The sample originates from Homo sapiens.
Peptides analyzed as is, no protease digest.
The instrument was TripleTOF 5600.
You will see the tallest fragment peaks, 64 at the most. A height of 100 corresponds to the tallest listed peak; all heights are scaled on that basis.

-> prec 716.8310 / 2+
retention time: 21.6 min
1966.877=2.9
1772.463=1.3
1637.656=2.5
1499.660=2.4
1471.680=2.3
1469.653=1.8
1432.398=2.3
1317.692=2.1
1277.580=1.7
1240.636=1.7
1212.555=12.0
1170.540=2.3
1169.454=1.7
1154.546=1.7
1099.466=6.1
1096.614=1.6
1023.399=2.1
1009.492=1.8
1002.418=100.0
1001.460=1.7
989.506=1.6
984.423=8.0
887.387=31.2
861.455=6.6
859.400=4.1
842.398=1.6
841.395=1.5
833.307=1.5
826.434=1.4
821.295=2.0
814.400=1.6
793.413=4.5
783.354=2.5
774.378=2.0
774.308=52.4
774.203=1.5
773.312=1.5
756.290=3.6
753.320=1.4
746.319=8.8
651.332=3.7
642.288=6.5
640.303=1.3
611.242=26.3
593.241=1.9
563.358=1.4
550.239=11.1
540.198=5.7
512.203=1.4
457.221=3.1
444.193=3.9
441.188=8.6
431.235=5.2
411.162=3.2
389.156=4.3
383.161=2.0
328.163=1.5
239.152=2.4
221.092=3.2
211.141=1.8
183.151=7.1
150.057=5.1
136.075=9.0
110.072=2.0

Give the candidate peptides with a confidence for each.
HGSEEAYIDPIAM, very strong

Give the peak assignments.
{"110.07": "Imm-H", "136.08": "Imm-Y", "150.06": "y1", "183.15": "internal PI-CO", "211.14": "internal PI", "221.09": "y2", "383.16": "a4", "411.16": "b4", "431.24": "y4", "444.19": "b8++", "512.20": "a5", "540.20": "b5", "550.24": "b10++", "593.24": "b6-H2O", "611.24": "b6", "642.29": "b12++", "746.32": "a7", "756.29": "b7-H2O", "774.31": "b7", "859.40": "a8", "887.39": "b8", "984.42": "b9-H2O", "1002.42": "b9", "1099.47": "b10", "1212.56": "b11", "1277.58": "y12-H2O"}

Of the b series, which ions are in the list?
b4, b5, b6, b7, b8, b9, b10, b11 and b12.

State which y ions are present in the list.
y1, y2 and y4.

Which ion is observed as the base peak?
For m/z 1002.418, the assignment is b9: the first 9 residues (HGSEEAYID), charge 1+.